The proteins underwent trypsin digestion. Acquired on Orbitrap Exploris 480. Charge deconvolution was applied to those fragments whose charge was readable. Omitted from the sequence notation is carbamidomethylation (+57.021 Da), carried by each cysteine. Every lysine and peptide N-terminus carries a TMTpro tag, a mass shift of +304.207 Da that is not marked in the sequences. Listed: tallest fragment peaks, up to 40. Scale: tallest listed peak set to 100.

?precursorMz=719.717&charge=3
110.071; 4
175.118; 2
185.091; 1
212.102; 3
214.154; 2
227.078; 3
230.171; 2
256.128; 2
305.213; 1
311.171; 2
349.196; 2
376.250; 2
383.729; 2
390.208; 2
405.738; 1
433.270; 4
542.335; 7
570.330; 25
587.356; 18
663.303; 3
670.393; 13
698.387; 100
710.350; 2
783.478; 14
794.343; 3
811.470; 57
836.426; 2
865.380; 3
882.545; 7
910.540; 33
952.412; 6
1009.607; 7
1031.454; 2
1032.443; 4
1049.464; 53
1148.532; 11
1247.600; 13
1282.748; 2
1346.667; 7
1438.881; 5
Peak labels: imm H at 110.071; y1 at 175.118; PS internal at 185.091; PSA internal at 256.128; intact tag at 305.213; b1 at 376.250; y3 at 390.208; b2 at 433.270; a3 at 542.335; b3 at 570.330; y6 at 663.303; a4 at 670.393; b4 at 698.387; a5 at 783.478; y7 at 794.343; b5 at 811.470; y8 at 865.380; a6 at 882.545; b6 at 910.540; y9 at 952.412; b7 at 1009.607; y10-H2O at 1031.454; y10-NH3 at 1032.443; y10 at 1049.464; y11 at 1148.532; y12 at 1247.600; y13 at 1346.667
Potential peptides:
* AGHQIVVVPSAMSGETNR (confidence 99%)
Calculated monoisotopic mass: 2156.1333 Da | Matched intensity: 90% | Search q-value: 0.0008